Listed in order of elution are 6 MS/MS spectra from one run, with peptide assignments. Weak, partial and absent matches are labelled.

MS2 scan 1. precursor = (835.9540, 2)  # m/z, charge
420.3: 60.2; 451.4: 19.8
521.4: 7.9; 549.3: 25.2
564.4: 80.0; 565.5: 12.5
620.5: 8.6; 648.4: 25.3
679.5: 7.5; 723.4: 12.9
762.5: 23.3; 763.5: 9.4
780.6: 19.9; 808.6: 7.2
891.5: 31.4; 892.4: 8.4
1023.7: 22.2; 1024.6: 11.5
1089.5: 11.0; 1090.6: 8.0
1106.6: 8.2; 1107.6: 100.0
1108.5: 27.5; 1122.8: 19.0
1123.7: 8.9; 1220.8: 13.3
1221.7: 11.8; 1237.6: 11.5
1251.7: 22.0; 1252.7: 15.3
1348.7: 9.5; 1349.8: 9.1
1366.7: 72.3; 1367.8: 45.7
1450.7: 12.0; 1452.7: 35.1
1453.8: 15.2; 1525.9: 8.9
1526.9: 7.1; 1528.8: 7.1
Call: [+304.2054]-DEVNETDLK[+304.2054]
Reliability: 99%
Bond coverage: 8 of 8
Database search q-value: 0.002
Source protein: Amino acid transporter heavy chain SLC3A2 (Slc3a2, Q794F9)
Assigned peaks:
ion	m/z
b(7)	1107.6
y(2)	564.4
b(1)	420.3
b(5)	891.5
b(7) isotope	1108.5
b(3)	648.4
b(2)	549.3
b(4)	762.5
y(6)	1023.7
y(8)	1251.7
y(4)	780.6
y(1)	451.4
y(7)	1122.8
y(8) isotope	1252.7
b(8)	1220.8
y(2) isotope	565.5
b(8) isotope	1221.7
y(6) isotope	1024.6
b(7)-18	1089.5
b(4) isotope	763.5
y(7) isotope	1123.7
a(3)	620.5
b(5) isotope	892.4
b(7)-18 isotope	1090.6
a(2)	521.4
y(3)	679.5

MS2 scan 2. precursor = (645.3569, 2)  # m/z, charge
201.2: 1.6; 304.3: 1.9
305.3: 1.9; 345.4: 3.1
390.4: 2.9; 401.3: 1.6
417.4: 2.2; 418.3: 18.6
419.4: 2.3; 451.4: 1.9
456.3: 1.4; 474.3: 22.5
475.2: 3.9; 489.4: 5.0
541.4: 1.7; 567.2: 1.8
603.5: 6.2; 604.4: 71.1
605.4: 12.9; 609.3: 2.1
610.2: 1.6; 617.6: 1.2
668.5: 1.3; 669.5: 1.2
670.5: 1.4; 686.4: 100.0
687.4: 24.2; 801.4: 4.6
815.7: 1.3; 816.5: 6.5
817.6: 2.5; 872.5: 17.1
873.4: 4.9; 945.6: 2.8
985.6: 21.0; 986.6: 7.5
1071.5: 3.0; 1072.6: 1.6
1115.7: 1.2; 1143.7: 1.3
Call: [+304.2054]-LADPDEVAR
Reliability: 80%
Assigned peaks:
ion	m/z
y(6)	686.4
b(3)	604.4
y(6) isotope	687.4
y(4)	474.3
b(1)	418.3
y(8)	872.5
b(3) isotope	605.4
b(5)	816.5
b(2)	489.4
y(8) isotope	873.4
y(7)	801.4
y(4) isotope	475.2
y(3)	345.4
a(1)	390.4
b(6)	945.6
b(5) isotope	817.6
b(1) isotope	419.4
y(4)-18	456.3
b(8)	1115.7

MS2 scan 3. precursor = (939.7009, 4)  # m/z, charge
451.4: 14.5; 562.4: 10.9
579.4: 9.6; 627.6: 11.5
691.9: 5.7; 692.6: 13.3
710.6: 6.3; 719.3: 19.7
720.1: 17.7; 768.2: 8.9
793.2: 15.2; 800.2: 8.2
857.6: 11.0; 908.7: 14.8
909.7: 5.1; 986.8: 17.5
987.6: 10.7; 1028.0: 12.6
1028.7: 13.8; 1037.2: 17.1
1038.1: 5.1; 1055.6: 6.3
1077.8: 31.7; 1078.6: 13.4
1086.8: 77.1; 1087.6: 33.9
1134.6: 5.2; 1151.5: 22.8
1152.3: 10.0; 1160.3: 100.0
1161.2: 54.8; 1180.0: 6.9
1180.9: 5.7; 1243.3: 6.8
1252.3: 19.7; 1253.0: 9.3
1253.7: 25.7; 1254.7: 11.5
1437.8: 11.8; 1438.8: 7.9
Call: [+304.2054]-EYLAEC[+57.0215]RDQEDEETVM[+15.9949]PSPTFSELQK[+304.2054]
Reliability: 99%
Bond coverage: 13 of 25
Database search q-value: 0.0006
Source protein: Paternally-expressed gene 3 protein (Peg3, A0A8I5Y6D0)
Assigned peaks:
ion	m/z
b(16)^2	1160.3
b(15)^2	1086.8
b(15)-18^2	1077.8
y(8)	1253.7
b(18)^2	1252.3
b(13)^2	986.8
b(14)^2	1037.2
y(11)^2	793.2
y(5)	908.7
y(1)	451.4
y(3)	692.6
b(14)-18^2	1028.0
y(10)	1437.8
y(8) isotope	1254.7
y(8)^2	627.6
b(11)^2	857.6
y(2)-17	562.4
y(2)	579.4
b(10)^2	800.2
y(10) isotope	1438.8
b(18)-18^2	1243.3
y(6)	1055.6
b(3)	710.6
y(5) isotope	909.7

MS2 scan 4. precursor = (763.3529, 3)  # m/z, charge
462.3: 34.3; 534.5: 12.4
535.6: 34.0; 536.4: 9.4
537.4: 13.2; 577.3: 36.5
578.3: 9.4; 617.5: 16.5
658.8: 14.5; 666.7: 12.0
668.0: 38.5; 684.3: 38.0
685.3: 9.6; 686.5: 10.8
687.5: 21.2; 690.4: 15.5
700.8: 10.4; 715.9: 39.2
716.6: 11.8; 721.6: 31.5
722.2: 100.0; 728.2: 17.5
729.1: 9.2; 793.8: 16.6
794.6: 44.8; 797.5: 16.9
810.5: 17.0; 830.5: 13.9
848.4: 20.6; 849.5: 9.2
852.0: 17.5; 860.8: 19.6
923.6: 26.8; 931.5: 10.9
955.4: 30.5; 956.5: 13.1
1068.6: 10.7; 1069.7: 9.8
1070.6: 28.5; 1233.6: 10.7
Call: [+304.2054]-AC[+57.0215]PPDSDTANGTPPPPSM[+15.9949]R
Reliability: 25%
Assigned peaks:
ion	m/z
y(14)^2	722.2
b(13)^2	794.6
y(10)^2	535.6
y(9)	955.4
y(7)	797.5
y(9) isotope	956.5
b(16)-18^2	931.5

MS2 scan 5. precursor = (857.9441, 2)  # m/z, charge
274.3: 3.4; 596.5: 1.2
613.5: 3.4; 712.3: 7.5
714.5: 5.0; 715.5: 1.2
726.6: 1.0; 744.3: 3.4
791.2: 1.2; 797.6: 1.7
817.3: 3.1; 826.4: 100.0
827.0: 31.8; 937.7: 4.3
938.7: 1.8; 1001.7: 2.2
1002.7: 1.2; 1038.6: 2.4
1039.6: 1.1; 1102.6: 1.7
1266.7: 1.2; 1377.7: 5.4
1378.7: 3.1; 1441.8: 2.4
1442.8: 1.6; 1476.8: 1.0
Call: [+42.0106]-ADRSLEGM[+15.9949]ALPLEVR
Reliability: 90%
Bond coverage: 6 of 14
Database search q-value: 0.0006
Source protein: Disco-interacting protein 2 homolog C (Dip2c, D3ZZB0)
Assigned peaks:
ion	m/z
b(6)	714.5
y(2)	274.3
y(5)	613.5
y(13)^2	744.3
b(13)	1441.8
y(9)	1001.7
y(7)	797.6
b(10)	1102.6
b(13) isotope	1442.8
y(9) isotope	1002.7
b(6) isotope	715.5
y(5)-17	596.5
y(6)	726.6

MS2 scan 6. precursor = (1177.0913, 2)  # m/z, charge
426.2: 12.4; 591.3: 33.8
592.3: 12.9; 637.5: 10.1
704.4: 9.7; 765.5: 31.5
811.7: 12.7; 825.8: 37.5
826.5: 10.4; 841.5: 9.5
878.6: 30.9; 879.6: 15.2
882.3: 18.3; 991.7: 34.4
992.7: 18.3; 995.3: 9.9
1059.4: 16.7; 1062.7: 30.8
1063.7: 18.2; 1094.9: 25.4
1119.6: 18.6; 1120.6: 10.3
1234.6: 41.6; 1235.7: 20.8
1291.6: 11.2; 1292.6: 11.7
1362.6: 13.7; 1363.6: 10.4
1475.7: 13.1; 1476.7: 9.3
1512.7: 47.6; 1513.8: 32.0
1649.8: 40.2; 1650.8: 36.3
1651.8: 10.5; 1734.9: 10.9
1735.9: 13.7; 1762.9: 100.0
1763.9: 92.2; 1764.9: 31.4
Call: unidentified

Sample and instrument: The sample was prepared from Rattus rattus. Protein digestion was performed with trypsin. The instrument in this experiment was LTQ Orbitrap Velos; ions were fragmented by CID. Fragments were measured at unit resolution, so match them within 0.5 m/z.